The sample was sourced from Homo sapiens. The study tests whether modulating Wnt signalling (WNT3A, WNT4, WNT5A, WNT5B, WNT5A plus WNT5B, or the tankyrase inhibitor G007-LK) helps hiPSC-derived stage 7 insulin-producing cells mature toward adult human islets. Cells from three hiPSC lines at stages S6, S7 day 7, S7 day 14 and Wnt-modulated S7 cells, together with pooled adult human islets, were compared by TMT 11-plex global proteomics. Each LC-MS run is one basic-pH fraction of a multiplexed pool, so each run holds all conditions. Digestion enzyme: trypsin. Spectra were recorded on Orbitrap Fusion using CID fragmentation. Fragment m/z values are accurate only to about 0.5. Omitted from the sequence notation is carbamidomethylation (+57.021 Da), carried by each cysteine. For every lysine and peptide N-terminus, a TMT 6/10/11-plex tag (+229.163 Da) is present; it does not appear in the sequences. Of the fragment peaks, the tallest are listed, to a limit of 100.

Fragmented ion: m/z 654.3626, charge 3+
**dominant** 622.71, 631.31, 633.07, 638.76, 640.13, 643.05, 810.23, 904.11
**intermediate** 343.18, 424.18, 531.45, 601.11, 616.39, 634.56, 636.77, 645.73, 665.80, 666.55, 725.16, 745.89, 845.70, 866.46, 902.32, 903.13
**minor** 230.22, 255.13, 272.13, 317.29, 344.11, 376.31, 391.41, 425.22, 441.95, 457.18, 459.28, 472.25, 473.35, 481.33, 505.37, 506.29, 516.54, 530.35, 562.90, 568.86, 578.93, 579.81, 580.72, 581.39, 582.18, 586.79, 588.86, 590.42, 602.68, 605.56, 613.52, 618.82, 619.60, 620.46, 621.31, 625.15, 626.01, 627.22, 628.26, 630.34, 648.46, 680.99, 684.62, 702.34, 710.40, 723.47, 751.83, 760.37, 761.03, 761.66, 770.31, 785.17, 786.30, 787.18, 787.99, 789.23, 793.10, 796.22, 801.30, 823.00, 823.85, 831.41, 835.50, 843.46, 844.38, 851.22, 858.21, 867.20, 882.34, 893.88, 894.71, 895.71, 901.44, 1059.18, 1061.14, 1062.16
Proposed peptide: SAAGDTGITKEEAPR - 99%
Modifications: only the fixed ones | Bonds covered: 11 of 14 | Organism: Homo sapiens | Observed mass: 1960.066 Da | Residues the ladder does not order: T6-G7, T9-K10
Fragment matches: 272.13 -> y2, 343.18 -> y3, 472.25 -> y4, 601.11 -> y5, 530.35 -> y7^2, 586.79 -> y8^2, 665.80 -> y10^2, 723.47 -> y11^2, 751.83 -> y12^2, 823.00 -> y14^2, 459.28 -> b3, 631.31 -> b5, 902.32 -> b8, 680.99 -> b10^2, 745.89 -> b11^2, 810.23 -> b12^2, 845.70 -> b13^2, 893.88 -> b14^2, 648.46 -> precursor-H2O^3